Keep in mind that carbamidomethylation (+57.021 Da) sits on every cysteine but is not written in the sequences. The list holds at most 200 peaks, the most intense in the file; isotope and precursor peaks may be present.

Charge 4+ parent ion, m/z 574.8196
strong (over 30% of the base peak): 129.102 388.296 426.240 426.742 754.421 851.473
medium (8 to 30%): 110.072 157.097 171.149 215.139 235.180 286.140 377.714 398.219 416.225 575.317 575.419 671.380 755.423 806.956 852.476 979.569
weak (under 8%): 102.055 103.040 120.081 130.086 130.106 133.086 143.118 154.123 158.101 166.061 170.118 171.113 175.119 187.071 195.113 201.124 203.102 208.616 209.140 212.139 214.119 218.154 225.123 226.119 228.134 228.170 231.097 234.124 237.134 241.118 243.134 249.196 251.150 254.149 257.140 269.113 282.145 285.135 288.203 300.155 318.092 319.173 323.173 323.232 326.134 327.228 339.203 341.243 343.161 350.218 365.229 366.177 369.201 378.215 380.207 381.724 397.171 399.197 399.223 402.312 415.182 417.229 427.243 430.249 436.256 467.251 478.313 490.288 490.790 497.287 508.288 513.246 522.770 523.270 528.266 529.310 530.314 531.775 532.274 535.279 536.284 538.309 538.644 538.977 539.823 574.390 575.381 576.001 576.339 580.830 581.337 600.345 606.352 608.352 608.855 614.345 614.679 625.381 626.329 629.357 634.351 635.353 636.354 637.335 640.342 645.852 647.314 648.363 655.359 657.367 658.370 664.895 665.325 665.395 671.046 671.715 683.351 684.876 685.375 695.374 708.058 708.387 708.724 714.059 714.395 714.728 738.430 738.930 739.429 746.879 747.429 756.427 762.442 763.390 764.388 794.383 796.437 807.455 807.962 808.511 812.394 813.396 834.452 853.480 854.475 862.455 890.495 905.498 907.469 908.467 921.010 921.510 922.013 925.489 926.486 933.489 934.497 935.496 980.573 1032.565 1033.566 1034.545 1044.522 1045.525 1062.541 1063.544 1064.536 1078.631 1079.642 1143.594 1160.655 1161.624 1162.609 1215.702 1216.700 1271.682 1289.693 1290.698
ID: (+43.01)-IEGLDIHFIHVKPPQLPSGR, probability 85%
Intensity explained: 68%; Measured neutral mass: 2295.249 Da; Order not fixed by the main ion series: D5-I6, S18-G19
Fragment annotation:
175.12,y1
319.17,y3
416.23,y4
208.62,y4^2+
529.31,y5
657.37,y6
754.42,y7
377.71,y7^2+
851.47,y8
426.24,y8^2+
979.57,y9
490.29,y9^2+
1078.63,y10
539.82,y10^2+
1215.70,y11
608.35,y11^2+
664.90,y12^2+
738.43,y13^2+
806.96,y14^2+
538.31,y14^3+
921.01,y16^2+
614.35,y16^3+
671.05,y18^3+
714.06,y19^3+
157.10,b1
286.14,b2
343.16,b3
708.06,b19^3+
398.22,y4-18
399.20,y4-17
640.34,y6-17
369.20,y7-17^2+
834.45,y8-17
714.40,b12-18^2+
129.10,a1
143.12,GL-28 internal
171.11,GL internal
187.07,EG internal
195.11,PP internal
209.14,HV-28 internal
226.12,PQ internal
228.17,VK internal
237.13,HV internal
251.15,IH internal
257.14,HF-28 internal
282.15,EGL-18 internal
285.14,HF internal
300.16,EGL internal
323.17,PPQ internal
339.20,PQL internal
350.22,IHV internal
365.23,HVK internal
366.18,DIH internal
399.22,GLDI internal
415.18,EGLD internal
436.26,PPQL internal
478.31,IHVK internal
497.29,FIHV internal
513.25,DIHF internal
535.28,HFIH internal
102.06,imm(E)
110.07,imm(H)
120.08,imm(F)
130.11,a1 isotope
158.10,b1 isotope
378.22,y7^2+ isotope
417.23,y4 isotope
426.74,y8^2+ isotope
427.24,y8^2+ 2nd isotope
490.79,y9^2+ isotope
530.31,y5 isotope
538.64,y14^3+ isotope
538.98,y14^3+ 2nd isotope
608.86,y11^2+ isotope
614.68,y16^3+ isotope
658.37,y6 isotope
665.40,y12^2+ isotope
671.38,y18^3+ isotope
671.72,y18^3+ 2nd isotope
708.39,b19^3+ isotope
708.72,b19^3+ 2nd isotope
738.93,y13^2+ isotope
739.43,y13^2+ 2nd isotope
755.42,y7 isotope
756.43,y7 2nd isotope
807.46,y14^2+ isotope
807.96,y14^2+ 2nd isotope
852.48,y8 isotope
853.48,y8 2nd isotope
921.51,y16^2+ isotope
922.01,y16^2+ 2nd isotope
980.57,y9 isotope
1079.64,y10 isotope
1216.70,y11 isotope

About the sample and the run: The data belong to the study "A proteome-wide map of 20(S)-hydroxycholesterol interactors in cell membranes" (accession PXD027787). Sample source (organism): Mus musculus. Sample details: strain: NIH3T3; material: cell lysate; extract: biotinylated 20(S)-hydroxycholesterol probe pulldown. The peptides result from digestion with trypsin. Acquired with HCD fragmentation.